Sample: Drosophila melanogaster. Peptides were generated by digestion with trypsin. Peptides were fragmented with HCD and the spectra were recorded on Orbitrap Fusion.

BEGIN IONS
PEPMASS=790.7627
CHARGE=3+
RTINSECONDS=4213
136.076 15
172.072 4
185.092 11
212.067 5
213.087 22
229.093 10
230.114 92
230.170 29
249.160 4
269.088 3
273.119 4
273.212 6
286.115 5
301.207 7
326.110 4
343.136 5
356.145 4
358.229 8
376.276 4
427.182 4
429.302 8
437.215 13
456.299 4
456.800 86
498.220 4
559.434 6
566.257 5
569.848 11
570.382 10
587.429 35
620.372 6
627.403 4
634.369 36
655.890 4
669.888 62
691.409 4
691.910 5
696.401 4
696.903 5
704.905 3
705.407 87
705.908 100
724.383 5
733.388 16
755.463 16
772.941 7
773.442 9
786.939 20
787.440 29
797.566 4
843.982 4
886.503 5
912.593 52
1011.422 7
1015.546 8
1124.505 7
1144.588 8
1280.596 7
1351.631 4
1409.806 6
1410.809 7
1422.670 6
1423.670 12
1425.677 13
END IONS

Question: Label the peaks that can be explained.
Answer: 230.114 -> y2, 587.429 -> b1, 797.566 -> b3, 912.593 -> b4, 456.800 -> b4 2+, 569.848 -> b6 2+, 634.369 -> b7 2+, 669.888 -> b8 2+, 1409.806 -> b9, 705.407 -> b9 2+, 786.939 -> b10 2+, 213.087 -> y2-NH3, 696.401 -> b9-H2O 2+, 559.434 -> a1, 172.072 -> NG internal, 229.093 -> NN internal, 286.115 -> NNG internal, 343.136 -> NNGG internal, 356.145 -> PEE internal, 427.182 -> PEEA internal, 498.220 -> PEEAA internal, 136.076 -> imm(Y), 230.170 -> cleaved tag, 696.903 -> b9-H2O 2+ M+1, 705.908 -> b9 2+ M+1, 787.440 -> b10 2+ M+1, 1410.809 -> b9 M+1

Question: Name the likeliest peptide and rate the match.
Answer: (tmt)-K(tmt)PIDPEEAAYINNGGIPN
Certainty: 99%

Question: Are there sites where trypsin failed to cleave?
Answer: None present.

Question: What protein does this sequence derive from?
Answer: GM12693p (Dmel\CG44242, B7YZH7), residues 53 to 70.